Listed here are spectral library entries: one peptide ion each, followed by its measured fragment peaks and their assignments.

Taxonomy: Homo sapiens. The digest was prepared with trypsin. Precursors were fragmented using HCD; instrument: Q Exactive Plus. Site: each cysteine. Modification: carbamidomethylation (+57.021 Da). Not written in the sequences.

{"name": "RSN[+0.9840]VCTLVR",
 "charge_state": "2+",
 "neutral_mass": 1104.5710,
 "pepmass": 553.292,
 "data": {"949.48": [123, "y8"],"931.47": [113, "b8"],"903.47": [113, "a8"],"862.45": [63, "y7"],"832.40": [164, "b7"],"804.42": 56,"747.42": [209, "y6"],"719.31": [95, "b6"],"544.78": [528, "p-NH3++"],"544.29": [124, "p-H2O++"],"531.27": 77,"525.33": 56,"509.28": 119,"456.24": 80,"359.16": [197, "b3"],"304.16": 66,"263.10": 56,"257.16": [75, "y2-NH3"],"251.10": 83,"244.13": 61,"230.11": 137,"226.12": 62,"217.08": 106,"215.14": 104,"213.16": 61,"207.11": 81,"201.12": 163,"187.14": 100,"187.11": 86,"187.07": 60,"186.12": 79,"185.16": 80,"183.11": 70,"175.12": [628, "y1"],"173.13": 169,"173.09": 119,"171.11": 74,"159.08": 114,"158.09": [97, "y1-NH3"],"157.13": 66,"157.11": [59, "y1-H2O"],"155.08": 64,"147.11": 295,"145.10": 60,"143.12": 103,"141.10": 62,"138.05": 56,"136.08": 301,"133.06": 66,"131.08": 66,"130.09": 165,"129.10": 574,"129.07": 56,"127.09": 58,"120.08": 240,"116.07": 106,"115.09": 98,"112.09": [92, "imm R-NH3"],"110.07": 99,"102.06": 152,"101.07": 108,"86.10": [1000, "imm L/I"],"84.08": 370,"84.04": 112}}
Conf.: secure, 99%